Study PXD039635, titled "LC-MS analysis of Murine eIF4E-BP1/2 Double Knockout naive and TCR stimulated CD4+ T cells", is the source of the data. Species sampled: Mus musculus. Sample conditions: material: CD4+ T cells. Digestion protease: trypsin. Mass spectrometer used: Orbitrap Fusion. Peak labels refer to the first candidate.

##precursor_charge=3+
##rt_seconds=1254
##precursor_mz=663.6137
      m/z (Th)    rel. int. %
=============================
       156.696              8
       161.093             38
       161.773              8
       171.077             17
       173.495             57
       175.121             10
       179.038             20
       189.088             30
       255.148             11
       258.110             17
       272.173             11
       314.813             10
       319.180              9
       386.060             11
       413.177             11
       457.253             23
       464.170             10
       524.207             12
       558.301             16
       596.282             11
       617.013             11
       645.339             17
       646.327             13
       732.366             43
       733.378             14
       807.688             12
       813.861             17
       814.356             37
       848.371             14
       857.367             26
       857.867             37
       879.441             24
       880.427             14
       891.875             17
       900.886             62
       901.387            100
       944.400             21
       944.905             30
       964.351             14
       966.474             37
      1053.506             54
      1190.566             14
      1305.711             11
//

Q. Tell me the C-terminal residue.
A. Arginine, written R.

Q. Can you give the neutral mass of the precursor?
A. A neutral mass of 1987.819 Da follows from (m/z − 1.00728) × 3.

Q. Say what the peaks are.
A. a2 = 161.093, b2-18 = 171.077, y1 = 175.121, b2 = 189.088, y2-17 = 255.148, b3-18 = 258.110, y2 = 272.173, y4 = 457.253, y5 = 558.301, y6 = 645.339, y7 = 732.366, y15^2 = 813.861, y16-18^2 = 848.371, y16^2 = 857.367, y16^2+i = 857.867, y8 = 879.441, y17-18^2 = 891.875, y17^2 = 900.886, y17^2+i = 901.387, y18^2 = 944.400, y18^2+i = 944.905, y9 = 966.474, y10 = 1053.506, y11 = 1190.566

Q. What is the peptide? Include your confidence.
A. TSSSSC(+58.01)STHSSFSSTGQPR (almost certain, 99%)

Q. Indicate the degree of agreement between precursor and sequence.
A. The error is +0.8 ppm relative to the theoretical m/z of 663.6132.

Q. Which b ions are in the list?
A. b2.